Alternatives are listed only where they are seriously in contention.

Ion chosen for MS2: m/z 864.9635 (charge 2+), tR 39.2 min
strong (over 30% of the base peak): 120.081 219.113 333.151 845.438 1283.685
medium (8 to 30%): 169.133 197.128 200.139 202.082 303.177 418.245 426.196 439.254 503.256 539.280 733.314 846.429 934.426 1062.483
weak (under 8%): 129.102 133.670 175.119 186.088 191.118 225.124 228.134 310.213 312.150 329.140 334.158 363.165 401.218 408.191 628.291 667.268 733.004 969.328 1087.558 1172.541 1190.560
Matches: {"FANIPVLEPSSVQEAK": "very likely"}
Calculated mass: 1727.9094 Da
Error: +1.8 ppm
Explained intensity: 47%
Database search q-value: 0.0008
Source protein: Indolepyruvate oxidoreductase subunit IorA (iorA, A0A5C0XP98)
Species: Pyrococcus furiosus
Order not shown by the fragments: F1-A2, N3-I4, P5-V6, L7-E8, P9-K16
Labelled peaks:
845.438: y8
120.081: immonium F
219.113: b2
1283.685: y12
197.128: int(PV)
200.139: y2-H2O
169.133: int(PV-CO)
439.254: int(PVLE)
191.118: a2
186.088: int(AN)
1087.558: y10
628.291: int(PSSVQE)
129.102: y1-H2O
310.213: int(IPV)
228.134: int(NI)

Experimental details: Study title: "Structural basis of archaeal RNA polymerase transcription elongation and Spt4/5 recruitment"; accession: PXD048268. The sample is from Pyrococcus furiosus. His-tag pulldown on MagneHis beads from lysed cells, acetone precipitation, SDS-PAGE with 23 gel slices, in-gel trypsin digestion, C18 nanoLC, Q Exactive HF DDA Top30; Mascot-merged results per lane. Sample conditions: material: His-tag affinity eluate from cell lysate; genotype: His-tagged rpoD (RNA polymerase subunit D); treatment: pulldown bait: His-tagged RNA polymerase; time: 12 hours growth; medium: half-strength SME with yeast extract, peptone, pyruvate; setting: 95 °C, anaerobic. Proteins were subjected to digestion with trypsin. MS/MS acquired on Q Exactive HF.